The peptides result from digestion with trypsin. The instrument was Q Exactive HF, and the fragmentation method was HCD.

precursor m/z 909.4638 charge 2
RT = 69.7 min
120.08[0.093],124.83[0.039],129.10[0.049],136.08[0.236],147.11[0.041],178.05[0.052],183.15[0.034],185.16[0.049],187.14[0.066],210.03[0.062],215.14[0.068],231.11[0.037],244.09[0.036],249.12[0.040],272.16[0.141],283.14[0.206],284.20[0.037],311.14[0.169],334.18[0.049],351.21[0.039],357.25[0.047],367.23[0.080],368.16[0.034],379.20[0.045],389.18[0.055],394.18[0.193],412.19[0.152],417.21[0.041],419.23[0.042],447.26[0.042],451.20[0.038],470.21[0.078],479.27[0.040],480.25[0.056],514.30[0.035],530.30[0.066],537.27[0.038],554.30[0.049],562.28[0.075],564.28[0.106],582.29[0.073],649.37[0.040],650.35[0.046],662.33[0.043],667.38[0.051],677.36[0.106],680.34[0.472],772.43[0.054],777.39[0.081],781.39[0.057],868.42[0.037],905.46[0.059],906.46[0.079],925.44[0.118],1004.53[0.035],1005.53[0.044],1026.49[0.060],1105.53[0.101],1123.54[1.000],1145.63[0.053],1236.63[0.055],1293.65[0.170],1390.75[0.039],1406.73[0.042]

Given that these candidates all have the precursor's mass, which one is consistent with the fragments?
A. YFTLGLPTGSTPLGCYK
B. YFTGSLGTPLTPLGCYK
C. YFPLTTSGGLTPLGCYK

Candidate A, YFTLGLPTGSTPLGCYK.

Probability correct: 99%
Assignments: imm. F (120.08), y1-H2O (129.10), imm. Y (136.08), y1 (147.11), internal TL-CO (187.14), internal TL (215.14), internal FT-H2O (231.11), internal FT (249.12), internal TLG (272.16), a2 (283.14), internal LGL (284.20), b2 (311.14), b3-H2O (394.18), b3 (412.19), internal FTLG (419.23), y4 (470.21), a5 (554.30), y11^2 (562.28), b5-H2O (564.28), b5 (582.29), b6-H2O (677.36), y6 (680.34), y7 (781.39), y8 (868.42), y9 (925.44), y10 (1026.49), y11-H2O (1105.53), y11 (1123.54), y12 (1236.63), y13 (1293.65), y14 (1406.73)